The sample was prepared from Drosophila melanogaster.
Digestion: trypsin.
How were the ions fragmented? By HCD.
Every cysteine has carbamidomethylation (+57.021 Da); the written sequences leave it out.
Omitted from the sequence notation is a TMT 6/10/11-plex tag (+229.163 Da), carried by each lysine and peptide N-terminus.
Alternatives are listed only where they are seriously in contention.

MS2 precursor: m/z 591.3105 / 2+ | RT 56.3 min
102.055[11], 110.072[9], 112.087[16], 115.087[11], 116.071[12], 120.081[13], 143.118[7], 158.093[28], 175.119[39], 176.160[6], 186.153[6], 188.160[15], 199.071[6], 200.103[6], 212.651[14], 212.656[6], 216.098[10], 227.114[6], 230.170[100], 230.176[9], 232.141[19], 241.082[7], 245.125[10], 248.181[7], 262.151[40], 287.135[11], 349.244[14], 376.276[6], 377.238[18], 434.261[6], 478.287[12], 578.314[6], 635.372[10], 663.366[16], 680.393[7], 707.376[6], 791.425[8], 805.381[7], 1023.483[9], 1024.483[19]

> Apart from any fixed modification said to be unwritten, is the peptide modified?
Nope.

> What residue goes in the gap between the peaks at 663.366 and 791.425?
The match is glutamine (Q): gap 128.059, residue mass 128.059.

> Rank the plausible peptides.
FTNAQESR
Confidence: confident, 99%
Other possibilities: n/a

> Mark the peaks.
175.119 [y1], 262.151 [y2], 805.381 [y7], 377.238 [b1], 478.287 [b2], 663.366 [b4], 791.425 [b5], 158.093 [y1-NH3], 245.125 [y2-NH3], 287.135 [y5-NH3^2], 349.244 [a1], 635.372 [a4], 102.055 [Imm-E], 112.087 [Imm-R-NH3], 120.081 [Imm-F], 230.170 [tag ion]

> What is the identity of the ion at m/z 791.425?
mz=791.425; ion=b5; description=the first 5 residues (FTNAQ), charge 1+

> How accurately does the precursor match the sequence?
The calculated m/z equals 591.3092; accordingly, the error equals +2.1 ppm.

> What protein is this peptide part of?
C2H2 zinc finger protein (E(var)3-9, O16044), residues 288 to 295.